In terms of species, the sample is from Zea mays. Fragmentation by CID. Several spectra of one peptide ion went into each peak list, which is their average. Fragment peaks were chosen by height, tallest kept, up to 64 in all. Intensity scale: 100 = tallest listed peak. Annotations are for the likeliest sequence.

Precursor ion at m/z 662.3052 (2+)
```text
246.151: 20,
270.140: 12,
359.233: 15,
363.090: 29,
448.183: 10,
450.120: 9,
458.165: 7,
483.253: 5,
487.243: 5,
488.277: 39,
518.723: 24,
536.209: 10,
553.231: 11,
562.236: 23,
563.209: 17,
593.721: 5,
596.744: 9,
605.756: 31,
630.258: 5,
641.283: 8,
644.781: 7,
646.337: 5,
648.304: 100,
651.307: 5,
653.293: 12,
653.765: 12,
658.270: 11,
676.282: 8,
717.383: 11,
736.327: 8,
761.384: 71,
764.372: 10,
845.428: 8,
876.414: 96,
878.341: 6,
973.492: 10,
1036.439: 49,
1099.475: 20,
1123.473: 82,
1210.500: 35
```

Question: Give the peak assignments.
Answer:
- 246.15: y2 +AR
- 359.23: y3 +I
- 488.28: y4 +E
- 648.30: y5 +C[+57.0215]
- 761.38: y6 +L
- 876.41: y7 +D
- 1036.44: y8 +C[+57.0215]
- 518.72: y8++
- 1123.47: y9 +S
- 562.24: y9++
- 1210.50: y10 +S
- 605.76: y10++
- 448.18: b4
- 563.21: b5 +D
- 676.28: b6 +L
- 553.23: y9-H2O++
- 596.74: y10-H2O++
- 270.14: b3-H2O
- 658.27: b6-H2O
- 653.29: precursor-H2O++
- 363.09: internal SC[+57.0215]D
- 450.12: internal SSC[+57.0215]D

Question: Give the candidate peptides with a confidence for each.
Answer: LSSC[+57.0215]DLC[+57.0215]EIAR (confident)